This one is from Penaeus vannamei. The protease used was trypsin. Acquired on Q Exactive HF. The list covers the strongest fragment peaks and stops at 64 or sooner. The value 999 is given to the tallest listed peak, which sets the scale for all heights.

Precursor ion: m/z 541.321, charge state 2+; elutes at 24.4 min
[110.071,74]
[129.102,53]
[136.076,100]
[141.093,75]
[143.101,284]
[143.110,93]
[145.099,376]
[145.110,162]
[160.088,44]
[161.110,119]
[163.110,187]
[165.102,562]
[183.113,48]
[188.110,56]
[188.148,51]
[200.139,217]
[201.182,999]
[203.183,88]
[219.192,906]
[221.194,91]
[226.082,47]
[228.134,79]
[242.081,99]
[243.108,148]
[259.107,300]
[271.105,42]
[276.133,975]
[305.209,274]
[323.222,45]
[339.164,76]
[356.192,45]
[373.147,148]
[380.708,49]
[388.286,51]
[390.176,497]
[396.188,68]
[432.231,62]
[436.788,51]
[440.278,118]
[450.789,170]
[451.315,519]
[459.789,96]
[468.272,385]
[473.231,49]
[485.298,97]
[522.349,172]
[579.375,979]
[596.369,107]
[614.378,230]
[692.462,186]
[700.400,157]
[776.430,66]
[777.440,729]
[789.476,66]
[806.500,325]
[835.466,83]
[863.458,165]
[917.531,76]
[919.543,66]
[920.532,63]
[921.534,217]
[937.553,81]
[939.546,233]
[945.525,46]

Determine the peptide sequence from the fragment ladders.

The precursor at m/z 541.321, charge 2+, has a neutral mass of 1080.627 Da.

y series from the C-terminal end, starting value H2O + H+ (19.018):
y1 451.315: +432.297 = K(+304.21)
y2 522.349: +71.034 = A
y3 579.375: +57.026 = G
y4 692.462: +113.087 = L/I
y5 806.500: +114.038 = N
From the last y ion to the intact peptide (MH+): 275.13 = possibly F + Q

From the N-terminus, the b series, with one proton (1.007) as its origin:
b2 276.133: +275.126 = possibly F + Q
b3 390.176: +114.043 = N

That gives [gap 275.126]NLGAK[+304.2054]; these steps do not settle the rest. Leu and Ile weigh the same, so both are written L.

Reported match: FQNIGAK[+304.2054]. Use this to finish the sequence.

275.126 = FQ (calculated 275.127)
Calculated mass 1080.623 Da; observed 1080.627 Da.

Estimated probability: 99%
Fragment ions:
- b2-NH3, 259.107
- b2, 276.133
- cleaved tag, 305.209
- int QNI, 356.192
- b3-NH3, 373.147
- b3, 390.176
- y1, 451.315
- y2, 522.349
- y3, 579.375
- y4, 692.462
- y5-NH3, 789.476
- y5, 806.500
- y6-NH3, 917.531